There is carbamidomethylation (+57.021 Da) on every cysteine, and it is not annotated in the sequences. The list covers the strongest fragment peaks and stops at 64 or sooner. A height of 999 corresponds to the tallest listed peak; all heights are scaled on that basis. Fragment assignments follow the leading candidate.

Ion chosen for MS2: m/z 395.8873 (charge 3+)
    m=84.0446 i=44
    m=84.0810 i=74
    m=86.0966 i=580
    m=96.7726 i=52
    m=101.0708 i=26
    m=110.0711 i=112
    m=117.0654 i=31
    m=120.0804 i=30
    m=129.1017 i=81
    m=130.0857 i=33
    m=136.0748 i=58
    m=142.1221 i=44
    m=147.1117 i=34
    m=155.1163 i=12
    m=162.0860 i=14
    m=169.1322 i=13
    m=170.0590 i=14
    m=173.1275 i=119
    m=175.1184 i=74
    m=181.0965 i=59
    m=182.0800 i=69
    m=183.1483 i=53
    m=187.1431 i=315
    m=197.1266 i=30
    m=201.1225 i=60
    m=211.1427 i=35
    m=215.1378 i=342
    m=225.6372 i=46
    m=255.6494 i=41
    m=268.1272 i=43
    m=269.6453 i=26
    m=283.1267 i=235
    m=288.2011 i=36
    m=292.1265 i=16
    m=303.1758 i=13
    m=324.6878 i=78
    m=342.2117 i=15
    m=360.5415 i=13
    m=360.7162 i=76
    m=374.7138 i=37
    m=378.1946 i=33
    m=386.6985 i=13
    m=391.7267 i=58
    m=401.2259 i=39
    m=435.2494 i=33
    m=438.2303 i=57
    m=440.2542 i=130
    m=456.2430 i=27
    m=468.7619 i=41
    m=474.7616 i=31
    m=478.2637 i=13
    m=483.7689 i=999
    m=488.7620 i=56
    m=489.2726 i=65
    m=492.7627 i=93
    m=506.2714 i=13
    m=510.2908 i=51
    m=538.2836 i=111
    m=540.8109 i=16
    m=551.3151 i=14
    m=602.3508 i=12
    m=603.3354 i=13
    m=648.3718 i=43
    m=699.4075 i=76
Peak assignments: {"Imm-Q-NH3": 84.0446, "Imm-K-NH3": 84.0810, "Imm-L/I": 86.0966, "Imm-Q": 101.0708, "Imm-H": 110.0711, "Imm-F": 120.0804, "y1-H2O": 129.1017, "y1-NH3": 130.0857, "Imm-Y": 136.0748, "y1": 147.1117, "b4 2+": 269.6453, "y5 2+": 324.6878, "b6 2+": 374.7138, "b3": 401.2259, "y3": 438.2303, "b7 2+": 456.2430, "a4": 510.2908, "b4": 538.2836, "y4": 551.3151, "y5": 648.3718}
Candidate: RFPHPIYQK (confidence 0.75)
Observed mass: 1184.640 Da

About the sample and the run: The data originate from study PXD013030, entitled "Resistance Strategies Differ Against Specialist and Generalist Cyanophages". Recorded for this sample: organism: Synechococcus; treatment: cyanophage infection. Protein digestion was performed with trypsin. MS/MS on Q Exactive, fragmentation by HCD.